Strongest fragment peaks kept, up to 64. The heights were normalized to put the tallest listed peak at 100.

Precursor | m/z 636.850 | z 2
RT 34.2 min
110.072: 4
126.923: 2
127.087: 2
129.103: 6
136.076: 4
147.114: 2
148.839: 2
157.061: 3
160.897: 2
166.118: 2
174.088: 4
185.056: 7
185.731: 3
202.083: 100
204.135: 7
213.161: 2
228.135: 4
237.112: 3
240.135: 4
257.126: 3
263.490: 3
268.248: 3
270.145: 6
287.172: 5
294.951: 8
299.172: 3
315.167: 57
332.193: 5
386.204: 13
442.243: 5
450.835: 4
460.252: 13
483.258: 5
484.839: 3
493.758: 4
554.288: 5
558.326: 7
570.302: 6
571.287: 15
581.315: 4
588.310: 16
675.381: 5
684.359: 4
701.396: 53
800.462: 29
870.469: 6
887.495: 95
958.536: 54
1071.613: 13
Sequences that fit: {"SNLASVLQQQGK": "very high"}
Formula: C53H93N17O19 | Source protein: UDP-N-acetylglucosamine--peptide N-acetylglucosaminyltransferase 110 kDa subunit (OGT, O15294) | Residues: 365-376 | Species: Homo sapiens | Observed mass: 1271.685 Da | Order not shown by the fragments: S1-N2
Marked peaks:
m/z 129.103: y1-H2O
m/z 147.114: y1
m/z 174.088: a2
m/z 185.056: b2-NH3
m/z 202.083: b2
m/z 204.135: y2
m/z 213.161: int(VL)
m/z 228.135: int(NL)
m/z 257.126: int(QQ)
m/z 287.172: a3
m/z 299.172: int(NLA)
m/z 315.167: b3
m/z 332.193: y3
m/z 386.204: b4
m/z 442.243: y4-H2O
m/z 460.252: y4
m/z 554.288: b6-H2O
m/z 571.287: y5-NH3
m/z 588.310: y5
m/z 701.396: y6
m/z 800.462: y7
m/z 870.469: y8-NH3
m/z 887.495: y8
m/z 958.536: y9
m/z 1071.613: y10

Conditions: The sample is from Homo sapiens. Spectra were acquired by HCD fragmentation.